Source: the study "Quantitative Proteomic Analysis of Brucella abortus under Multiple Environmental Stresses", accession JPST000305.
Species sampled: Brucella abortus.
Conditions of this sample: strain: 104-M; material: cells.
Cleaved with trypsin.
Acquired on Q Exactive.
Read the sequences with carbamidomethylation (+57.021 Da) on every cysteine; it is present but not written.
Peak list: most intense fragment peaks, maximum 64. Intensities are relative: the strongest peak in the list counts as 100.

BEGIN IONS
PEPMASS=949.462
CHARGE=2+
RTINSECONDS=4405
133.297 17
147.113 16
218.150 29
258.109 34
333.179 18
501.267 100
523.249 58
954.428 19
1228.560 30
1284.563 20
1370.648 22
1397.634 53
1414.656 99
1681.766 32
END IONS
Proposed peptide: EGALIWFDQMAIPADAK with a sodium ion in place of a proton (+21.982 Da) (unlocalised) (0.90)
Precursor neutral mass: 1896.909 Da
Interpreted peaks: 147.113 y1, 218.150 y2, 258.109 b3, 333.179 y3, 501.267 y5, 954.428 b8, 1228.560 y11, 1284.563 b11, 1397.634 b12, 1414.656 y12